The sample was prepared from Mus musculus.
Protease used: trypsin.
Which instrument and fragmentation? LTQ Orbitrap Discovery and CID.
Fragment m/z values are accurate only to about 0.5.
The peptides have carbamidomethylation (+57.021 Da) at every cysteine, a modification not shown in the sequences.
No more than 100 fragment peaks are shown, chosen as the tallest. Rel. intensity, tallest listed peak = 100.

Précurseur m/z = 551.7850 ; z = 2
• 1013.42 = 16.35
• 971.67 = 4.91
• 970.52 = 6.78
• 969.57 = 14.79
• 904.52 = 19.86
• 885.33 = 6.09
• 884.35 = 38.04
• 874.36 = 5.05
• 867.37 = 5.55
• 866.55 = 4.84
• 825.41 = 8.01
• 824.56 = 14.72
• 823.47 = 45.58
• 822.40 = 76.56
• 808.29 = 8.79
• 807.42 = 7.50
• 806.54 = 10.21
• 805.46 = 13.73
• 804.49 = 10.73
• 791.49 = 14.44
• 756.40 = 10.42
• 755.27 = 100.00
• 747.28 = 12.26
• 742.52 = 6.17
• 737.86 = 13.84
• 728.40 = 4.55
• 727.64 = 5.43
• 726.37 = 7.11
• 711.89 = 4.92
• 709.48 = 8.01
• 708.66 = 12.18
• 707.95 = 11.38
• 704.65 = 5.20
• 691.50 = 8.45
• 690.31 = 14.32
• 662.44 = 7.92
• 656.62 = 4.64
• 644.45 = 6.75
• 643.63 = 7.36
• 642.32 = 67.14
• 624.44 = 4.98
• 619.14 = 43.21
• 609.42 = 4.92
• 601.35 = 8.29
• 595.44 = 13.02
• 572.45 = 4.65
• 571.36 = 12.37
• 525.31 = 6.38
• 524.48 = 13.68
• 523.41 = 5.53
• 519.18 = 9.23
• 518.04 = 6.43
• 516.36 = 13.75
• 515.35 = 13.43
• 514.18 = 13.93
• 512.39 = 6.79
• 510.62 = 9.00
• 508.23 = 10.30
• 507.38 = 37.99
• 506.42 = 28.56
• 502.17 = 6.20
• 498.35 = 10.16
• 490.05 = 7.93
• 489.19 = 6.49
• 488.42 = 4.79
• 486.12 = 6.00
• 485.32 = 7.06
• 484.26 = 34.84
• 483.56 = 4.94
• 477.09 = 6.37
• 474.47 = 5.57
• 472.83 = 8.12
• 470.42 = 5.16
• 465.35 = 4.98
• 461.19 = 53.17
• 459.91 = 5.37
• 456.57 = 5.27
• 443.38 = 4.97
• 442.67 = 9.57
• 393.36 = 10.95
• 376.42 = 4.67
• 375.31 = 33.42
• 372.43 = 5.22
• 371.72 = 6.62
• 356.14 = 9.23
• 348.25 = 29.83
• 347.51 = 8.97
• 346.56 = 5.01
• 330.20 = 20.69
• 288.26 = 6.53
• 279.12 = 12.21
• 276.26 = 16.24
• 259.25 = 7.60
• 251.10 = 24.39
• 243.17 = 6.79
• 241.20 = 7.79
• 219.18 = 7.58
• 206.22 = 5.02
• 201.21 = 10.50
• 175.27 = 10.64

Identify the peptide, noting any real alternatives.
LELQSALEEA
Certainty: very strong

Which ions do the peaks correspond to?
219.18 [y2] | 348.25 [y3] | 461.19 [y4] | 619.14 [y6] | 747.28 [y7] | 243.17 [b2] | 356.14 [b3] | 484.26 [b4] | 571.36 [b5] | 642.32 [b6] | 755.27 [b7] | 884.35 [b8] | 1013.42 [b9] | 514.18 [y5-H2O] | 866.55 [b8-H2O] | 867.37 [b8-NH3] | 485.32 [b4 isotope] | 572.45 [b5 isotope] | 756.40 [b7 isotope] | 885.33 [b8 isotope]